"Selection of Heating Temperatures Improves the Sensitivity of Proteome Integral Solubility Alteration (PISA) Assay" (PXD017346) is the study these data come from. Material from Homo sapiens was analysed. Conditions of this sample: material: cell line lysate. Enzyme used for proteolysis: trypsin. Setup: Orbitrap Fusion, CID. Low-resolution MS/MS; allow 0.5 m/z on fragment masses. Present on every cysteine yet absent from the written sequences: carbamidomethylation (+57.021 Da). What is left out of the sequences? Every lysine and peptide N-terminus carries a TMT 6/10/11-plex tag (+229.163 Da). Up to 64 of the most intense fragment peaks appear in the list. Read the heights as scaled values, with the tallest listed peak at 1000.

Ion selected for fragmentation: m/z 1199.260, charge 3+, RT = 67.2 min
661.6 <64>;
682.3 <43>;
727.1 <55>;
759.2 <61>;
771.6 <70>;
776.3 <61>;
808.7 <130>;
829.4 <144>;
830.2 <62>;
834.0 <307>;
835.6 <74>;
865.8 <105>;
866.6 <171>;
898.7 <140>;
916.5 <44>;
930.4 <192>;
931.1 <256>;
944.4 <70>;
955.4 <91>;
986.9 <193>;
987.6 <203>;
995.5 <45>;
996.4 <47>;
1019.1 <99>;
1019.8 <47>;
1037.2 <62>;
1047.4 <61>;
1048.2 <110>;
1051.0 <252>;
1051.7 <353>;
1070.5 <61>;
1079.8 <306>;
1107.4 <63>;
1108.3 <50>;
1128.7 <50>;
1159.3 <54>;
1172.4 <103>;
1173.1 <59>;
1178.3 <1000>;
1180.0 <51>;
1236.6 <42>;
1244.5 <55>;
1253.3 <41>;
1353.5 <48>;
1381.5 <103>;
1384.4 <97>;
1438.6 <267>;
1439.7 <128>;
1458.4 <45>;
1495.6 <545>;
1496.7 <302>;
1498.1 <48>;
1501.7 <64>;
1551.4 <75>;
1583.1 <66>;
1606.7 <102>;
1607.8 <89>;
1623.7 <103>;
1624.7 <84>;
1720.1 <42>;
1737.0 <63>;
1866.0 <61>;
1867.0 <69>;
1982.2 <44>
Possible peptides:
- M[Oxidation]TKPPVQEMVDELQGPFSYDFSYWAR (70%)
- MTKPPVQEM[Oxidation]VDELQGPFSYDFSYWAR (25%)
Ion assignments, taking the likeliest candidate: 682.3 y5, 829.4 y6 +F, 944.4 y7 +D, 1107.4 y8 +Y, 1438.6 y11 +PFS, 1495.6 y12 +G, 1623.7 y13 +Q, 1737.0 y14 +L, 1866.0 y15 +E, 1381.5 y23^2, 835.6 b3 +M[Oxidation]TK, 1128.7 b6 +PPV, 808.7 b10^2, 865.8 b11^2 +D, 930.4 b12^2 +E, 986.9 b13^2 +L, 1051.0 b14^2 +Q, 1079.8 b15^2 +G, 1384.4 b20^2, 1583.1 b23^2 +FSY, 1606.7 y13-17, 1070.5 b15-18^2, 830.2 y6 iso1, 1108.3 y8 iso1, 1439.7 y11 iso1, 1496.7 y12 iso1, 1607.8 y13-17 iso1, 1624.7 y13 iso1, 1867.0 y15 iso1